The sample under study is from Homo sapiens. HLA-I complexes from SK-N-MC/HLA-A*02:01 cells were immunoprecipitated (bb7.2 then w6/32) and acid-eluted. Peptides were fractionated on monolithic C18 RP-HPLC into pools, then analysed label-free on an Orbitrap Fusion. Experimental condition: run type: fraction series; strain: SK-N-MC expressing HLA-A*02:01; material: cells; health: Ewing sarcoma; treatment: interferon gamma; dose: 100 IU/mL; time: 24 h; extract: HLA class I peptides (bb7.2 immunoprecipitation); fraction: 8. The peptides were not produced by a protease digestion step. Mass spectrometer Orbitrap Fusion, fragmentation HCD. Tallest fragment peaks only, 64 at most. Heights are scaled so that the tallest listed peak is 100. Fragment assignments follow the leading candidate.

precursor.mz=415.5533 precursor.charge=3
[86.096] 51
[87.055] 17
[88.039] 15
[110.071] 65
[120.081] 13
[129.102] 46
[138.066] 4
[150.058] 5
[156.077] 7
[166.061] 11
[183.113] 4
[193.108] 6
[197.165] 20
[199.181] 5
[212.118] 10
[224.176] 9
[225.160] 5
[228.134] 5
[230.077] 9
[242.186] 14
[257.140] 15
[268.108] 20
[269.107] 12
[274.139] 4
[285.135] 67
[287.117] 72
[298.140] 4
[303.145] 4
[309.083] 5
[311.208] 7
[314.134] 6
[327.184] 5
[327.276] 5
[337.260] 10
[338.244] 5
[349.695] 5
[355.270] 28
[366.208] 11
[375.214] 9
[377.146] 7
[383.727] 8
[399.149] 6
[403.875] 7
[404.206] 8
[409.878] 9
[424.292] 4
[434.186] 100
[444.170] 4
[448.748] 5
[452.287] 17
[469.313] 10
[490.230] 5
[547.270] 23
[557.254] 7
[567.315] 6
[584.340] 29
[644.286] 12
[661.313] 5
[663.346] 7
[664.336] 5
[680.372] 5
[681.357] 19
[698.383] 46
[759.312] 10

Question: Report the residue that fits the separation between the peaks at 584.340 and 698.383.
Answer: The spacing of 114.043 matches asparagine (N), whose residue mass is 114.043.

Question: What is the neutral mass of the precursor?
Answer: It comes to 1243.638 Da, via (m/z − 1.00728) × 3.

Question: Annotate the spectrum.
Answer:
ion	m/z
imm(L/I)	86.096
imm(N)	87.055
imm(D)	88.039
imm(H)	110.071
imm(F)	120.081
y1	150.058
b2-H2O	224.176
b2-NH3	225.160
int(LN)	228.134
int(ND)	230.077
b2	242.186
int(FH-CO)	257.140
y2-H2O	269.107
y4 2+	274.139
int(FH)	285.135
y2	287.117
a3	327.276
b3-H2O	337.260
b3-NH3	338.244
b6 2+	349.695
b3	355.270
parent-NH3 3+	409.878
y3	434.186
b4-NH3	452.287
b4	469.313
int(DNIF)	490.230
y4	547.270
b5-NH3	567.315
b5	584.340
y5-NH3	644.286
y5	661.313
b6-H2O	680.372
b6-NH3	681.357
b6	698.383
y6-NH3	759.312

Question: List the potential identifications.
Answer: KLLNDNIFHM, probability 99%